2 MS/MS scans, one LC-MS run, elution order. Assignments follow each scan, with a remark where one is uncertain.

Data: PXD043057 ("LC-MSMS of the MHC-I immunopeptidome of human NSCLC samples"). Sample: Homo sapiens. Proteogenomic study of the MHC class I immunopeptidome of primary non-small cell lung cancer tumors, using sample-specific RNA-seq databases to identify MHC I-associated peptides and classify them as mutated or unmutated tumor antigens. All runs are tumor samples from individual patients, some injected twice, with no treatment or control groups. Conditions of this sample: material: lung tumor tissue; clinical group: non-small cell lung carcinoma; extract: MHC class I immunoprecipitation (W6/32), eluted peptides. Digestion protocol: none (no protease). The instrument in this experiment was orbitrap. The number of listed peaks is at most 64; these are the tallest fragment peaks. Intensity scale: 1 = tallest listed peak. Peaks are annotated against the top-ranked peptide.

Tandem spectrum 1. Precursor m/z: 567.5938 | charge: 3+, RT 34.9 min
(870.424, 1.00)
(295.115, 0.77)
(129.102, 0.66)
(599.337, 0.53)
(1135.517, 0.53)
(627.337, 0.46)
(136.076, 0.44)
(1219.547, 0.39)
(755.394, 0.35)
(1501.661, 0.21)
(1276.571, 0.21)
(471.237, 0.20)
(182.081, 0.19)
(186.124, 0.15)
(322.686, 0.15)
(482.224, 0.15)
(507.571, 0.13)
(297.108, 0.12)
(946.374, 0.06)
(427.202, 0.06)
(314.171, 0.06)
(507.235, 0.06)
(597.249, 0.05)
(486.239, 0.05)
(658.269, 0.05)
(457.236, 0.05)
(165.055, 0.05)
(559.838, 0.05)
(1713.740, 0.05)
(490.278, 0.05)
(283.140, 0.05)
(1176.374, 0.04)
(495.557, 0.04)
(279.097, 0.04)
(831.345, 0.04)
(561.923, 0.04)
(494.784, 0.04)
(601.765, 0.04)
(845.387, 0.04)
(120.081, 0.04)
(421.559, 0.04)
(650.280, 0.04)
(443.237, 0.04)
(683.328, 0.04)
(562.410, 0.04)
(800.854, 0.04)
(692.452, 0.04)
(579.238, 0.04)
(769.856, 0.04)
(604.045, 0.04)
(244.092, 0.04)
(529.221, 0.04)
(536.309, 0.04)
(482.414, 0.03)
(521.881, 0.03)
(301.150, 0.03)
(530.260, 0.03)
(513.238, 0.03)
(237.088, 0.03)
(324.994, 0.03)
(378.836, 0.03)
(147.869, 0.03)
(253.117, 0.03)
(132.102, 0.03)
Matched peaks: {"y1 +Y": 182.081, "y2 +D": 297.108, "y4 +GK": 482.224, "y5 +D": 597.249, "y7 +AY": 831.345, "b7": 870.424, "b8^2 +A": 471.237, "b10 +YD": 1219.547, "b11 +G": 1276.571, "y2-H2O": 279.097, "y5-H2O": 579.238, "b7-NH3^2": 427.202, "b10-NH3^2": 601.765, "p-NH3^3": 561.923, "int. DGK": 301.150, "immonium Y": 136.076}
Call: LRGHDQYAYDGKDY, probability 98%

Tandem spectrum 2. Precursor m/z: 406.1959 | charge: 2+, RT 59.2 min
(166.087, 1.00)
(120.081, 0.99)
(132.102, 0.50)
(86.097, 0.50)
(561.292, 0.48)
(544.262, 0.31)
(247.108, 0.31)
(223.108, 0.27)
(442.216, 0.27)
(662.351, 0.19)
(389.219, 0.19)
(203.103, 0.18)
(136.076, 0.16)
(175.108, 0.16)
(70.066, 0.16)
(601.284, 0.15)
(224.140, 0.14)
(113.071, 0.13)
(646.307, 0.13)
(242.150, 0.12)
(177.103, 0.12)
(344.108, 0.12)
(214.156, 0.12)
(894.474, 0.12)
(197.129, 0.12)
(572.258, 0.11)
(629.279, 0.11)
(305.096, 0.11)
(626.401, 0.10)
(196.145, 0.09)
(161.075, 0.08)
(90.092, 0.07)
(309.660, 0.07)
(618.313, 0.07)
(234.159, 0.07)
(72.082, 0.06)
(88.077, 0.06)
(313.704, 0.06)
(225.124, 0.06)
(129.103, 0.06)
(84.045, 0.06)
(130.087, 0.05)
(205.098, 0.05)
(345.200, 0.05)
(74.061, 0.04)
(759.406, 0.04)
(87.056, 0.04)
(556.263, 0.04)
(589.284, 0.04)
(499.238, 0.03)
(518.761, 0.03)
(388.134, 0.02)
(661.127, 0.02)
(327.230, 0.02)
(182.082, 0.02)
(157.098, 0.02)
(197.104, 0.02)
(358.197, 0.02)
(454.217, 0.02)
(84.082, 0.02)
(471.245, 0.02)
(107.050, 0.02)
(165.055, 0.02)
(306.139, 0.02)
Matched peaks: {"y1 +F": 166.087, "y2 +G": 223.108, "b5": 442.216, "b6 +F": 589.284, "b7 +G": 646.307, "y2-H2O": 205.098, "b2-NH3": 197.104, "b6-NH3": 572.258, "b7-NH3": 629.279, "a6": 561.292, "a7": 618.313, "immonium N": 87.056, "immonium F": 120.081}
Call: GRGGNFGF, probability 65%